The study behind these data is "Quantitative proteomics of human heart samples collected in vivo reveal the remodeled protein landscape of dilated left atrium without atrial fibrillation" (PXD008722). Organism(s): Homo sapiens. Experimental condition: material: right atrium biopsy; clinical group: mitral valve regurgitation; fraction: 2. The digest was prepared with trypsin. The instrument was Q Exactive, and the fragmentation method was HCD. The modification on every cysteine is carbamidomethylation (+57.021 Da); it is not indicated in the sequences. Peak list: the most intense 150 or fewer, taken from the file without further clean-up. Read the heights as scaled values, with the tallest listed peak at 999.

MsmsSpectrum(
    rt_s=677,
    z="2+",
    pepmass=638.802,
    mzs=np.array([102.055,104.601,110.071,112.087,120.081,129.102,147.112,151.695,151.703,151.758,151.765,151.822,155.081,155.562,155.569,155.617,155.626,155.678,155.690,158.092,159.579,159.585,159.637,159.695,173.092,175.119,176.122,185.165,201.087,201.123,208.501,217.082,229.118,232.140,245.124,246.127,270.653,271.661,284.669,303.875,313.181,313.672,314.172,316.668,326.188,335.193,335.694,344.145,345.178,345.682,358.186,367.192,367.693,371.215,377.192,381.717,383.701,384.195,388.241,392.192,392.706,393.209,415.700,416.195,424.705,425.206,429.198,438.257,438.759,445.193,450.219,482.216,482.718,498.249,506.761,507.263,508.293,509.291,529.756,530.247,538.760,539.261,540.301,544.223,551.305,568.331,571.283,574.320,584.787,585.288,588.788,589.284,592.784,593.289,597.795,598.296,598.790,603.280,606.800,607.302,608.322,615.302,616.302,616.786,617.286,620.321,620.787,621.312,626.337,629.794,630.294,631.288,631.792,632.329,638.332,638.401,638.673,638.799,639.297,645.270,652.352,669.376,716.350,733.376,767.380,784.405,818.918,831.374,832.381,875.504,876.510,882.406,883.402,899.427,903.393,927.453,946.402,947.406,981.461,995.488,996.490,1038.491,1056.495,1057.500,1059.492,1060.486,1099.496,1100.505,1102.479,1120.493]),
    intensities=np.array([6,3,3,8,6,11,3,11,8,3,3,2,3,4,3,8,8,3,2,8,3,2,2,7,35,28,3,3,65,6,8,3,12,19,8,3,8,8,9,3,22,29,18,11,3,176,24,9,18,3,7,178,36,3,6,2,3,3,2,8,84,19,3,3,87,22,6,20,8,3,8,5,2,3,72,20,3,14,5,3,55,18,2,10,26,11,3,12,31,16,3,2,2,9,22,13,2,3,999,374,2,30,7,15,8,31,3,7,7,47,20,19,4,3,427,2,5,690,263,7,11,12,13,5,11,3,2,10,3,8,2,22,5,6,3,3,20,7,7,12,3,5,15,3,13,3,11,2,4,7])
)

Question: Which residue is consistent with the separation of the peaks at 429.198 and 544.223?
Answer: Observed difference: 115.025. Matching residue: aspartate (D). Residue mass: 115.027.

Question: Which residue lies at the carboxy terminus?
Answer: R (arginine).

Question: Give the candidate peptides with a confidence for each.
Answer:
1. AELDDTPM(ox)RGR 0.99

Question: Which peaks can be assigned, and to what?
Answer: 102.055: immonium E | 112.087: immonium R-NH3 | 158.092: y1-NH3 | 173.092: a2 | 175.119: y1 | 176.122: y1 isotope | 201.087: b2 | 232.140: y2 | 284.669: y5-CH4SO++ | 316.668: y5++ | 335.193: y6-CH4SO++ | 335.694: y6-CH4SO++ isotope | 344.145: int(LDD) | 358.186: y6-H2O++ | 367.192: y6++ | 367.693: y6++ isotope | 371.215: y3-NH3 | 388.241: y3 | 392.706: y7-CH4SO++ | 393.209: y7-CH4SO++ isotope | 415.700: y7-H2O++ | 416.195: y7-NH3++ | 424.705: y7++ | 425.206: y7++ isotope | 429.198: b4 | 445.193: int(LDDT) | 450.219: y8-CH4SO++ | 482.216: y8++ | 482.718: y8++ isotope | 506.761: y9-CH4SO++ | 507.263: y9-CH4SO++ isotope | 529.756: y9-H2O++ | 530.247: y9-NH3++ | 538.760: y9++ | 539.261: y9++ isotope | 544.223: b5 | 568.331: y5-CH4SO | 571.283: y10-CH4SO++ | 603.280: y10++ | 606.800: prec-CH4SO++ | 607.302: prec-CH4SO++ isotope | 615.302: y5-NH3 | 616.302: y5-NH3 isotope | 629.794: prec-H2O++ | 630.294: prec-H2O++ isotope | 632.329: y5 | 638.799: prec++ | 639.297: prec++ isotope | 645.270: b6 | 669.376: y6-CH4SO | 716.350: y6-NH3 | 733.376: y6 | 784.405: y7-CH4SO | 831.374: y7-NH3 | 832.381: y7-NH3 isotope | 899.427: y8-CH4SO | 946.402: y8-NH3 | 947.406: y8-NH3 isotope | 981.461: b9-CH4SO | 1038.491: b10-CH4SO | 1059.492: y9-NH3 | 1060.486: y9-NH3 isotope | 1102.479: b10

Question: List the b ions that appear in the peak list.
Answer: b2, b4, b5, b6 and b10.

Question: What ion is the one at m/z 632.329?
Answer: Peak m/z 632.329 -> y5: the last 5 residues (PMRGR), charge 1+.

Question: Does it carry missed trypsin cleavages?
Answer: 1, located after R9.